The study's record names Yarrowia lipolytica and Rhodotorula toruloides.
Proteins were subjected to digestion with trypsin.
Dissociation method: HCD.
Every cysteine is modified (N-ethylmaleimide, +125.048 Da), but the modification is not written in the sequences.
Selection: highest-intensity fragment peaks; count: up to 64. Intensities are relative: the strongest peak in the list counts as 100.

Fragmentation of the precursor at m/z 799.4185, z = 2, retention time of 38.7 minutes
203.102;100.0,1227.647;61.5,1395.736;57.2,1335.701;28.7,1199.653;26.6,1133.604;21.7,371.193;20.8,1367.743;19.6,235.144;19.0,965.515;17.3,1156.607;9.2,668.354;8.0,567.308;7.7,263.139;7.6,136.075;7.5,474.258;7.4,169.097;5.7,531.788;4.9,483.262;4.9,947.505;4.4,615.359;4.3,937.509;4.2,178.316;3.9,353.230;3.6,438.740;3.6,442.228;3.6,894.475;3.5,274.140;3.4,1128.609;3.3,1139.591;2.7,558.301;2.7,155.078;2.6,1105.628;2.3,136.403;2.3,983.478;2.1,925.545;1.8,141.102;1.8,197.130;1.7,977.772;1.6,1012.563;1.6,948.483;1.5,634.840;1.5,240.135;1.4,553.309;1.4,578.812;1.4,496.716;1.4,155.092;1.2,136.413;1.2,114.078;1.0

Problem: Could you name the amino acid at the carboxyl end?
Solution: Residue: serine (S).

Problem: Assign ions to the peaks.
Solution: 203.10 y2 +PS, 274.14 y3 +A, 371.19 y4 +P, 442.23 y5 +A, 983.48 y11, 1335.70 y14 +PVR, 668.35 y14²⁺, 263.14 b2 +YV, 615.36 b5 +PVR, 1012.56 b9, 1156.61 b11 +GS, 578.81 b11²⁺, 1227.65 b12 +A, 1395.74 b14 +PA, 235.14 a2, 1128.61 a11, 1199.65 a12, 1367.74 a14, 141.10 internal-AP-CO, 169.10 internal-AP, 197.13 internal-VP, 240.14 internal-APA, 353.23 internal-PVR, 136.08 Imm-Y

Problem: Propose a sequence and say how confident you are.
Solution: YVPVRPVNSGSAPAPS
How sure: very strong, 99%

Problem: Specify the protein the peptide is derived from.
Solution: 26S proteasome regulatory subunit RPN2 (FGENESH: predicted gene_3.233, A0A0K3CFE6, Rhodotorula toruloides), residues 930 to 945.

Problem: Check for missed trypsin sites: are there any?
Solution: No missed sites.